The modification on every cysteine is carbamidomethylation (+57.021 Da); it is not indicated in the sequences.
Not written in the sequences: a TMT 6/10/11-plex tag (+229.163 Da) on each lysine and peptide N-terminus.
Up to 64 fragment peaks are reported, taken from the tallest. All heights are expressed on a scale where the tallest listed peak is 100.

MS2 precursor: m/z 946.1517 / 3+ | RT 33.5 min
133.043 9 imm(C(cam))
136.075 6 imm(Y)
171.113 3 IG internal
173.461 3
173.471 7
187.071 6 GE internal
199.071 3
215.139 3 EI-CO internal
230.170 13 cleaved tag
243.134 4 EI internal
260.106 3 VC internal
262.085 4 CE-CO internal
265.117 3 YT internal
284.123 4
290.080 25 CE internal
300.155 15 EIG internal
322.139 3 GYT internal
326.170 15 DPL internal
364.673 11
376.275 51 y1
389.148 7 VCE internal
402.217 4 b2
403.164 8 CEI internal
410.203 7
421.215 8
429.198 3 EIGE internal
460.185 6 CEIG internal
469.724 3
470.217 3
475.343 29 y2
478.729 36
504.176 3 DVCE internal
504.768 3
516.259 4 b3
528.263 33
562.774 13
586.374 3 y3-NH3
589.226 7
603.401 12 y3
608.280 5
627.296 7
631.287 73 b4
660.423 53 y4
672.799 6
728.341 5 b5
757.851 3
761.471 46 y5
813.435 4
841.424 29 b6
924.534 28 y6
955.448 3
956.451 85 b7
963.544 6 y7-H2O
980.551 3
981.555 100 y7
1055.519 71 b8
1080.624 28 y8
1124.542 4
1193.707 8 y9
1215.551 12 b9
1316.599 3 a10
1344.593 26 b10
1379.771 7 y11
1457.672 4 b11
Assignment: GDNDPLDVCEIGELVGYTGQVK
Probability correct: 99%
PTMs: only the fixed ones
Molecular formula: C117[13C]8H200N28[15N]2O42S
Monoisotopic mass: 2835.4366 Da
Precursor mass error: -1.2 ppm
Bond coverage: 19 of 21
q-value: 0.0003
Protein match: Inorganic pyrophosphatase (CTHT_0054290, G0SBP3)
Neutral mass: 2835.433 Da
Order not fixed by the main ion series: G1-D2, G12-E13

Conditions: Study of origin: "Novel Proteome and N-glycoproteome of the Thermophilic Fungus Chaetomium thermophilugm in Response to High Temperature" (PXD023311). The sample originates from Thermochaetoides thermophila. Sample conditions: strain: CGMCC 3.17990; material: mycelium; medium: CCM medium; time: 3 days growth; temperature: 30, 50 and 55 °C mixed in one TMT set; fraction: 11. Digest: trypsin. Spectra were acquired by HCD fragmentation; the instrument was Q Exactive Plus.